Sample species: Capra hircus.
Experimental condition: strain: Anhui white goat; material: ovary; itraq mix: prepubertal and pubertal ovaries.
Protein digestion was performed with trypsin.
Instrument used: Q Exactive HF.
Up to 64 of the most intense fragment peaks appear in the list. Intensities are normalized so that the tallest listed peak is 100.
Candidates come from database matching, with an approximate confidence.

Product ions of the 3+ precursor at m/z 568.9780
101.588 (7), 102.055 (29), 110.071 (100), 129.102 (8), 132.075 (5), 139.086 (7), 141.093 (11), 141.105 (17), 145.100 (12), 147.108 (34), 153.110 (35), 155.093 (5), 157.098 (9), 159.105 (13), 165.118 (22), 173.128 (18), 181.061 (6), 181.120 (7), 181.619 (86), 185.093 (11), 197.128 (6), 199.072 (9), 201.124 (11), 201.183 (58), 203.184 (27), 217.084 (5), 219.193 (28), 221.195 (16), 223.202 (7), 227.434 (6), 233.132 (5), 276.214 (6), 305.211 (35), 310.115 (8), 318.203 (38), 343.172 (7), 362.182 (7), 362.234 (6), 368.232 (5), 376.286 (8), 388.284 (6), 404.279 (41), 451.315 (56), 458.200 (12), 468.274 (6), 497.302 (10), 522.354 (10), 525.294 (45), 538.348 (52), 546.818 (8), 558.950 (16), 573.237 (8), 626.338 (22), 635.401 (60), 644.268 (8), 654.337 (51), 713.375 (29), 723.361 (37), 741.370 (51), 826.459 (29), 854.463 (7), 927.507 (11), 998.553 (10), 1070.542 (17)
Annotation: 451.32 y1 +K(itraq8), 538.35 y2 +S, 635.40 y3 +P, 318.20 y3^2, 468.27 b1 +(itraq8)-Y, 654.34 b2 +E(cam), 741.37 b3 +S, 723.36 b3-18, 626.34 a2, 713.38 a3, 305.21 intact tag
Peptide: (itraq8)-YE(cam)SLTDPSK(itraq8) (favoured)